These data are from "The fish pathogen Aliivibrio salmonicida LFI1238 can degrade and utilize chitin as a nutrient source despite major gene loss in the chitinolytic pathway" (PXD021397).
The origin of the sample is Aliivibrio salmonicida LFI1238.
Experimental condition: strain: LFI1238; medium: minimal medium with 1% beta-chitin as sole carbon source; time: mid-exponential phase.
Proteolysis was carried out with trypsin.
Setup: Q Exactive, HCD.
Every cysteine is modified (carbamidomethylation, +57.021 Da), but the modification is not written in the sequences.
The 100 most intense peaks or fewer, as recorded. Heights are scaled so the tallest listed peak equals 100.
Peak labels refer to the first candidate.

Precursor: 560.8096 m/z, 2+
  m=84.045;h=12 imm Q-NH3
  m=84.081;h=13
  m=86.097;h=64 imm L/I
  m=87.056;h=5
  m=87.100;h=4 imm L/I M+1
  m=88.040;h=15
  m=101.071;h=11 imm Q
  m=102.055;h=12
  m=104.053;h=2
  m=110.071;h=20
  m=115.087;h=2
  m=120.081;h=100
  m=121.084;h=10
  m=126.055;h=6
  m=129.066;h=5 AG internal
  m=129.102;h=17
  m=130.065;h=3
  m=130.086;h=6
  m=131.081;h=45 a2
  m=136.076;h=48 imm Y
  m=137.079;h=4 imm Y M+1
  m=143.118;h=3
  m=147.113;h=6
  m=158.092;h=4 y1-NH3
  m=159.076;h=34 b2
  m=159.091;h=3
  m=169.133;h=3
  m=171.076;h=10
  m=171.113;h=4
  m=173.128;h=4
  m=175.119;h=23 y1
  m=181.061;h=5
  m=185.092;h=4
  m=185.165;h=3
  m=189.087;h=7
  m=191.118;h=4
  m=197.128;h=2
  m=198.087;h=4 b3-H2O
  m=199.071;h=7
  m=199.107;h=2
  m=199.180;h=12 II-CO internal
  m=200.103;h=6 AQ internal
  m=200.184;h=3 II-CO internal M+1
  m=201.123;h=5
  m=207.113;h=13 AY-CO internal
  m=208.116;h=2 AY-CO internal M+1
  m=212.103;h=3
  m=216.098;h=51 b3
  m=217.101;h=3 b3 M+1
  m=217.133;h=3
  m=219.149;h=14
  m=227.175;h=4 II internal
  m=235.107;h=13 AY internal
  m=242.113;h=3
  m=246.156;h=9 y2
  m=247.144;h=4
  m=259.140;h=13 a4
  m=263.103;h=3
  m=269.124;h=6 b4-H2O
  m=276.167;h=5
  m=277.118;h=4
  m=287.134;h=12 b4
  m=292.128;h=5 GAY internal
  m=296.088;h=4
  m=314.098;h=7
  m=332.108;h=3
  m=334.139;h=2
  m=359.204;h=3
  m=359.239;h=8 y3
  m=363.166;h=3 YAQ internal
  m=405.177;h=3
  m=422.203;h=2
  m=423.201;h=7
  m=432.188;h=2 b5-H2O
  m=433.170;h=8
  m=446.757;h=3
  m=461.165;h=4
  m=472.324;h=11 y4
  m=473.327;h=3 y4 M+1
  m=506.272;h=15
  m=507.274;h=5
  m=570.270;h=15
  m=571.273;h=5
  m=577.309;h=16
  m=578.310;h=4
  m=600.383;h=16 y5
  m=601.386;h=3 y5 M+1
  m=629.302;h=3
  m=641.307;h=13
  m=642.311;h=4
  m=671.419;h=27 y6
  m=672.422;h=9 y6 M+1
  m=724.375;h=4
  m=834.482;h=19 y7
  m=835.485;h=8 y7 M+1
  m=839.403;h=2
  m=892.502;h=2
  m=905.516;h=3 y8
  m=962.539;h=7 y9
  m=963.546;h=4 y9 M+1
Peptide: SAGAYAQIIAR
ID confidence: 0.99
Mods: none; Monoisotopic mass: 1119.6037 Da; Error: +0.9 ppm; Explained intensity: 54%; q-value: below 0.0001; Protein: Large ribosomal subunit protein uL2 (rplB, B6EPS8); Protein positions: 157-167; Neutral mass: 1119.605 Da; Order taken from the database: S1-A2